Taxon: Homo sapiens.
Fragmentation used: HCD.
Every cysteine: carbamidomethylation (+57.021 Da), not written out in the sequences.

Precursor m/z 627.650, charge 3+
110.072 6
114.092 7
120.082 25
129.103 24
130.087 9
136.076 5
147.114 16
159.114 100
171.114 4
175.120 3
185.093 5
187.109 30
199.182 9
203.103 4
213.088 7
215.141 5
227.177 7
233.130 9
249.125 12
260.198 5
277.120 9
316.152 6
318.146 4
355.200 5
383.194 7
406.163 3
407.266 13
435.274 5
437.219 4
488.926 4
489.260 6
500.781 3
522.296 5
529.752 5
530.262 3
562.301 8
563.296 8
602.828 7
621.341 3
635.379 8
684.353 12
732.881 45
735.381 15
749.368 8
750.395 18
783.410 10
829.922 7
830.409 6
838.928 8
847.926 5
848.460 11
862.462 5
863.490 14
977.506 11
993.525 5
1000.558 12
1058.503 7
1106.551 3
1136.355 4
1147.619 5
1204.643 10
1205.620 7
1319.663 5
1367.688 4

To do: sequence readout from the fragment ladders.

The neutral mass is 1879.928 Da for the 3+ precursor at m/z 627.650.

Here is the y series, read from the C-terminus and starting from water plus a proton (19.018):
y1 147.114: +128.096 = K
y2 260.198: +113.084 = L/I
y3 407.266: +147.068 = F
y4 522.296: +115.030 = D
y5 635.379: +113.083 = L/I
y6 750.395: +115.016 = D
y7 863.490: +113.095 = L/I
y8 1000.558: +137.068 = H
y9 1147.619: +147.061 = F
y10 1204.643: +57.024 = G
y11 1367.688: +163.045 = Y
Last y ion to whole peptide (MH+): 513.25 = a stretch of undetermined residues

Take a proton (1.007) as the start and read the b series from the N-terminus:
b2 187.109: +186.102 = a gap, perhaps S + V
b3 316.152: +129.043 = E

Joining the ladders at b 316.152 and y 1367.688: 198.10 = a gap, perhaps P + T

These singly charged ions give only part of the sequence: (186.102 Da)E(198.10 Da)YGFHLDLDFLK. Any L could be I.

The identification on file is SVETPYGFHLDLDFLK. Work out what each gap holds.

Gap 186.102 -> SV (186.100)
Gap 198.10 -> TP (198.100)
The peptide's calculated mass is 1879.936 Da.

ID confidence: 0.90
Labelled peaks: 159.114 -> a2; 732.881 -> y12 2+; 187.109 -> b2; 120.082 -> Imm-F; 129.103 -> y1-H2O; 750.395 -> y6; 147.114 -> y1; 863.490 -> y7; 407.266 -> y3; 684.353 -> y11 2+; 1000.558 -> y8; 783.410 -> y13 2+; 1204.643 -> y10; 130.087 -> y1-NH3; 838.928 -> y14-H2O 2+; 635.379 -> y5; 602.828 -> y10 2+; 110.072 -> Imm-H; 316.152 -> b3; 260.198 -> y2; 1147.619 -> y9; 136.076 -> Imm-Y; 847.926 -> y14 2+; 522.296 -> y4; 1367.688 -> y11; 318.146 -> int(PYG); 500.781 -> y8 2+